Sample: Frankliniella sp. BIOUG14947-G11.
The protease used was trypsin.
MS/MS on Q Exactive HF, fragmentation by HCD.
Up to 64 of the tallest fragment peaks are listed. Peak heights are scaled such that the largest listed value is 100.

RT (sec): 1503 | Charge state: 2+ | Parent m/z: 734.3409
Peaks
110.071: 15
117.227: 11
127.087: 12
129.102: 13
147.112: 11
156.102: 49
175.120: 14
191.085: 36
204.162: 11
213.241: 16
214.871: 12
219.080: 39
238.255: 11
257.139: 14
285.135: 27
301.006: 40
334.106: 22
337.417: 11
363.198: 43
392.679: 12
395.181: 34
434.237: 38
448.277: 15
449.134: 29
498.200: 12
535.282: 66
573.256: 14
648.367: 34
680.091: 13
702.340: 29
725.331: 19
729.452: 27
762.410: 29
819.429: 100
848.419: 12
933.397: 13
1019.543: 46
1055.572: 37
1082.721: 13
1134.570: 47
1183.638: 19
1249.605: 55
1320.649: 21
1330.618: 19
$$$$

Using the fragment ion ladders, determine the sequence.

The neutral mass is 1466.667 Da for the 2+ precursor at m/z 734.3409.

y series (read from the C-terminus; start 19.018, water plus a proton):
y1 175.120: +156.102 = R
y3 363.198: +188.078 = possibly G + M, or S + T (order not shown)
y4 434.237: +71.039 = A
y5 535.282: +101.045 = T
y6 648.367: +113.085 = L/I
y7 762.410: +114.043 = N
y8 819.429: +57.019 = G
y 1019.543: +200.114 = possibly L/I + S, or T + V (order not shown)
y 1134.570: +115.027 = D
y 1249.605: +115.035 = D
y 1320.649: +71.044 = A
From the end of the y ladder to the whole peptide (MH+): 147.03 = M(+15.99)

Take a proton (1.007) as the start and read the b series from the N-terminus:
b2 219.080: +218.073 = possibly A + M(+15.99), or M + S (order not shown)
b3 334.106: +115.026 = D
b4 449.134: +115.028 = D
b 933.397: +484.263 = a gap, not read here

What the steps support is M[Oxidation]ADD[gap 200.114]GNLTA[gap 188.078]R; they leave the rest open. L stands for leucine or isoleucine, which have the same mass.

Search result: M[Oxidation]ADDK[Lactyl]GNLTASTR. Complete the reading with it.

200.114 Da is K[Lactyl], whose residues add up to 200.116.
188.078 Da is ST, whose residues add up to 188.080.
Total: 1466.667 Da calculated, 1466.667 Da from the precursor.

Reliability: 0.90
Peak annotations: 175.120 is y1, 363.198 is y3, 434.237 is y4, 535.282 is y5, 648.367 is y6, 762.410 is y7, 819.429 is y8, 1019.543 is y9, 1134.570 is y10, 1249.605 is y11, 1320.649 is y12, 219.080 is b2, 334.106 is b3, 449.134 is b4, 933.397 is b8, 191.085 is a2, 702.340 is prec-64(2+), 725.331 is prec-18(2+)